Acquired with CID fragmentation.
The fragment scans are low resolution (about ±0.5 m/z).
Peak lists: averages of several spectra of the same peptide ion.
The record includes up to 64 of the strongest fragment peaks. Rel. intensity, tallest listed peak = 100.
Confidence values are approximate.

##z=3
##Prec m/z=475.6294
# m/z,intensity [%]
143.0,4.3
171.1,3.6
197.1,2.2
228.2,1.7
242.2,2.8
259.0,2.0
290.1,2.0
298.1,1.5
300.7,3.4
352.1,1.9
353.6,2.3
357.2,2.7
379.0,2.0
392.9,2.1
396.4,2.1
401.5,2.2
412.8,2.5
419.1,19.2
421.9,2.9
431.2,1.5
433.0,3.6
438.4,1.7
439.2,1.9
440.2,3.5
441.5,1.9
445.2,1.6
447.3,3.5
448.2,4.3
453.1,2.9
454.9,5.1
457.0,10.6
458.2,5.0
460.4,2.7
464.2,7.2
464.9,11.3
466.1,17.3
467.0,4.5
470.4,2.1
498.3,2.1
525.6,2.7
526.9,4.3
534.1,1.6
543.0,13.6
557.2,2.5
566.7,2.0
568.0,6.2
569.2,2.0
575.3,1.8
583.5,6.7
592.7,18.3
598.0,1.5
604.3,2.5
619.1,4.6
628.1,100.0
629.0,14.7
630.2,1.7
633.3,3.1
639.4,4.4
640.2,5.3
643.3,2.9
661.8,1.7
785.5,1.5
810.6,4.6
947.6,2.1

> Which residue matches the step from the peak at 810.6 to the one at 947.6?
Spacing 137.0 -> histidine (H), residue mass 137.1.

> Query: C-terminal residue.
Lysine, i.e. K.

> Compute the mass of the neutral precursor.
Multiplying (m/z − 1.00728) by 3 gives a neutral mass of 1423.866 Da.

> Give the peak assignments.
171.1: b2 | 419.1: y12+++ | 421.9: b9++ | 457.0: y13+++ | 460.4: b5-H2O | 466.1: y9-NH3++ | 470.4: y4 | 526.9: b11++ | 543.0: y10++ | 592.7: y11++ | 628.1: y12++ | 810.6: y8 | 947.6: y9

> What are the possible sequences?
GLAVHHGGLLPIIK (0.99)

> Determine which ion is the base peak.
m/z 628.1 is labelled y12++, which refers to the last 12 residues (AVHHGGLLPIIK), charge 2+.

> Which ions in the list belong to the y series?
y4, y8, y9, y10, y11, y12 and y13.

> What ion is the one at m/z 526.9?
It is b11++ at m/z 526.9: the first 11 residues (GLAVHHGGLLP), charge 2+.

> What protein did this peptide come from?
Putative ATP-dependent RNA helicase C550.03c (SPCC550.03c, O59801), residues 615 to 628.